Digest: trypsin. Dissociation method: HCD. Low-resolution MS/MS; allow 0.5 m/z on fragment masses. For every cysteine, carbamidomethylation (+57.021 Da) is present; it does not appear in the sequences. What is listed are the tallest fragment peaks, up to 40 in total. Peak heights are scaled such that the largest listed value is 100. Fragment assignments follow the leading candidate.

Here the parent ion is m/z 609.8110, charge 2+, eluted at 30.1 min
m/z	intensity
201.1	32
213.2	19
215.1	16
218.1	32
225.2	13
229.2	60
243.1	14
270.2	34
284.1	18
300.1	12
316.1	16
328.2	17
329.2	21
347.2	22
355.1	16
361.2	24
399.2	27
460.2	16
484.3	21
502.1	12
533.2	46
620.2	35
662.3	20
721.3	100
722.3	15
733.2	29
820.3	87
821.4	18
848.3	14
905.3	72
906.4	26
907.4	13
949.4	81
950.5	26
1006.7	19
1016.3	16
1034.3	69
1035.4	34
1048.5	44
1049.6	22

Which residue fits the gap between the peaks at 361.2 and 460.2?
The match is valine (V): gap 99.0, residue mass 99.1.

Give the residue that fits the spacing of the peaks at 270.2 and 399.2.
A residue mass of 129.0, that of glutamate (E), matches the observed gap of 129.0.

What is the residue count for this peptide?
It has 11 residues.

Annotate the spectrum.
361.2	y3 +ADR
460.2	y4 +V
620.2	y5 +C
721.3	y6 +T
820.3	y7 +V
949.4	y8 +E
1048.5	y9 +V
270.2	b3 +AVV
399.2	b4 +E
722.3	y6 iso1
821.4	y7 iso1
950.5	y8 iso1
1049.6	y9 iso1

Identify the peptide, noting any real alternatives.
AVVEVTCVADR
Match confidence: 99%
Alternative assignments: none

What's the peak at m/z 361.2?
m/z 361.2 corresponds to y3, i.e. the last 3 residues (ADR), charge 1+.

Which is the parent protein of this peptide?
Alpha-galactosidase (melA, O34645), residues 343 to 353.

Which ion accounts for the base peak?
Ion: y6. m/z: 721.3. Corresponds to the last 6 residues (TCVADR), charge 1+.

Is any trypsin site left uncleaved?
No missed sites.